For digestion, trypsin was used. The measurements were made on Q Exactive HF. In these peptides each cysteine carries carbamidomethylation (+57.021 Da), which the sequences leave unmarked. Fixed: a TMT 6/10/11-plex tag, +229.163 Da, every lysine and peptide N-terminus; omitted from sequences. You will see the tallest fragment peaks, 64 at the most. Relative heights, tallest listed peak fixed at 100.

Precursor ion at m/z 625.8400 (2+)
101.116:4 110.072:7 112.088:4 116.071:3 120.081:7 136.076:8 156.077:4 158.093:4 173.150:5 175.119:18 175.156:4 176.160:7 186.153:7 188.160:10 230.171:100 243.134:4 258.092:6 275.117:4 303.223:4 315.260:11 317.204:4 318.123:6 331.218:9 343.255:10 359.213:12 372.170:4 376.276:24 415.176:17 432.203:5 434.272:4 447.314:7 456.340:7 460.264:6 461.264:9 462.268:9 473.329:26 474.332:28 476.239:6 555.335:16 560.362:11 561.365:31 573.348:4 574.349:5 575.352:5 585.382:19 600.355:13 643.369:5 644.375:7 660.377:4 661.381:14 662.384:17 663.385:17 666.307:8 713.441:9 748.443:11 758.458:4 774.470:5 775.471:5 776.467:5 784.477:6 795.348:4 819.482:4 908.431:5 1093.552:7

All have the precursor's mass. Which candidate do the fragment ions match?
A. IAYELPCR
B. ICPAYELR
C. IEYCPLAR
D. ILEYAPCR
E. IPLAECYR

Answer: D
b and y ion matches: 5 for A, 3 for B, 3 for C, 10 for D and 3 for E.

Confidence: highly likely, 90%
Fragment ions: y1 (175.12), y3 (432.20), y5 (666.31), y6 (795.35), y7 (908.43), b1 (343.26), b2 (456.34), b3 (585.38), b4 (748.44), b5 (819.48), y1-NH3 (158.09), y2-NH3 (318.12), y3-NH3 (415.18), a1 (315.26), immonium R-NH3 (112.09), immonium Y (136.08), whole tag (230.17)